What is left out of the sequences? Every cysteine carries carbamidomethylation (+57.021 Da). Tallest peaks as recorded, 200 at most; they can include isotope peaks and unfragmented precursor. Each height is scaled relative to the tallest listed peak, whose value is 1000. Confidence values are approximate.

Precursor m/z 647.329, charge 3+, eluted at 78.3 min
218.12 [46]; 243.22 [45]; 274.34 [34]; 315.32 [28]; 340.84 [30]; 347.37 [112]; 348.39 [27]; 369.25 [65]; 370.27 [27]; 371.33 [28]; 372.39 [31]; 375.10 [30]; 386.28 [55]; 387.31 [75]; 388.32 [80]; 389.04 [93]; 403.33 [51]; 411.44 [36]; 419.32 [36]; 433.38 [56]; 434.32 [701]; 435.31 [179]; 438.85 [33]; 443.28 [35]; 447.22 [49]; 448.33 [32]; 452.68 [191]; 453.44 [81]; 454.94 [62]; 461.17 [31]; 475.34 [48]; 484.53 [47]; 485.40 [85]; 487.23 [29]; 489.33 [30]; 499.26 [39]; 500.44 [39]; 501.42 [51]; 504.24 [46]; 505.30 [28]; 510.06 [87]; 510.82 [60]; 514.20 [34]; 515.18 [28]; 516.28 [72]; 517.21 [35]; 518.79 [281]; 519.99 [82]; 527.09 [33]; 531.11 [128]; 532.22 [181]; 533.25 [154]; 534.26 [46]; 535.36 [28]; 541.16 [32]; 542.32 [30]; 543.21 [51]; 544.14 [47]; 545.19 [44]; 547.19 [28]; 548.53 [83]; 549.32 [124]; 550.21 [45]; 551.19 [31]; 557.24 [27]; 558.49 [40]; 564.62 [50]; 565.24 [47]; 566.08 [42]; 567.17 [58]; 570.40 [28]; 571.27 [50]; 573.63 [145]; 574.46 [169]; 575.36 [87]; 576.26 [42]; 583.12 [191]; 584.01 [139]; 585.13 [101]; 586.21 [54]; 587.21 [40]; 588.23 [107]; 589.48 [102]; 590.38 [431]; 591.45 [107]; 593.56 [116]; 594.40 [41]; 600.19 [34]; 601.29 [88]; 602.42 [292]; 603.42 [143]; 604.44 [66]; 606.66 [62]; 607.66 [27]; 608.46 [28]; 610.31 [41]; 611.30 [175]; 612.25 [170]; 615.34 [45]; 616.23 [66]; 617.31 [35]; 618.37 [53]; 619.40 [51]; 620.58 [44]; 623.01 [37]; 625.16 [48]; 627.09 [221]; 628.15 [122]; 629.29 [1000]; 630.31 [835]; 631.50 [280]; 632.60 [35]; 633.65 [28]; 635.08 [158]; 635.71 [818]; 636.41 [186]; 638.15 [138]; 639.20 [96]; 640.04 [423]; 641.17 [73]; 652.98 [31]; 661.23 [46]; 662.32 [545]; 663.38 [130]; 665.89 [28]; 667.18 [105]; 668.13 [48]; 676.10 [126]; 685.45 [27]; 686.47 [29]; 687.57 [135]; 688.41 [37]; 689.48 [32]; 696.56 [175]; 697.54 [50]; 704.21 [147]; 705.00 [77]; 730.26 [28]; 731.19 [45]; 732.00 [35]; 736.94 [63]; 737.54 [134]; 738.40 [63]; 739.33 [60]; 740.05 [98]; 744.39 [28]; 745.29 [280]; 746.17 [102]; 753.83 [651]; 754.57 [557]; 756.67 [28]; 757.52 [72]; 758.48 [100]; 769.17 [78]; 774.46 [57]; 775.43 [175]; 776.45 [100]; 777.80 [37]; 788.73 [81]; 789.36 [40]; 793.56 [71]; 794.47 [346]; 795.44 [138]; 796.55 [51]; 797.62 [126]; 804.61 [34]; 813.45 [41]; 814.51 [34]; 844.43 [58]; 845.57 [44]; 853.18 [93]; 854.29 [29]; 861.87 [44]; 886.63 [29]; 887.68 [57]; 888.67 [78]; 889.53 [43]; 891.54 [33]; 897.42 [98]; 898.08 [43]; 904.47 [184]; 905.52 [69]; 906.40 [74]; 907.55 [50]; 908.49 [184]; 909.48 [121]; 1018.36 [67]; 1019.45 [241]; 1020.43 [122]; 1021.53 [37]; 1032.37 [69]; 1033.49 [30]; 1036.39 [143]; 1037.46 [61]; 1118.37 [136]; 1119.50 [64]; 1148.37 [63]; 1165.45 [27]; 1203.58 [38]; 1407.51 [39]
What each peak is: y3 347.37, y4 434.32, y6 590.38, y7 737.54, y8 794.47, y9 908.49, y10(2+) 518.79, y12(2+) 640.04, y13(2+) 696.56, b4 386.28, b5 549.32, b6 662.32, b7 775.43, b8 904.47, b11 1203.58, b11(2+) 602.42, b12(2+) 676.10, b14(2+) 753.83, b15(2+) 797.62, y13-H2O(2+) 687.57, b7-NH3 758.48, b11-H2O(2+) 593.56, b16-H2O(2+) 853.18, b17(2+) or y17-H2O(2+) 897.42, y4 iso1 435.31, b5 iso1 550.21, y6 iso1 591.45, b6 iso1 663.38, y7 iso1 738.40, y8 iso1 795.44, b8 iso1 905.52, y9 iso1 909.48
Putative peptide: QSVAYILEQNGFGVSEAK 99%
Formula: C86H134N22O29
Monoisotopic mass: 1938.9687 Da
Bonds covered: 11 of 17
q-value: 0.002
Species: Borreliella burgdorferi
Precursor neutral mass: 1938.965 Da
Residues whose order the peaks leave open: Q1-A4, G13-V14, E16-K18

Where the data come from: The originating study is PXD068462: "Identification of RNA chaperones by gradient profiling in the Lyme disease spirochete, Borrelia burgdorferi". In terms of species, the sample is from Borreliella burgdorferi. Recorded for this sample: run type: fraction series; strain: B31-5A4; material: cell lysate; medium: BSK-II medium; extract: glycerol gradient 10-40% fraction; fraction: fraction 3. Protease used: trypsin. Spectra from LTQ Orbitrap Velos, fragmentation method CID. Fragment m/z values are accurate only to about 0.5.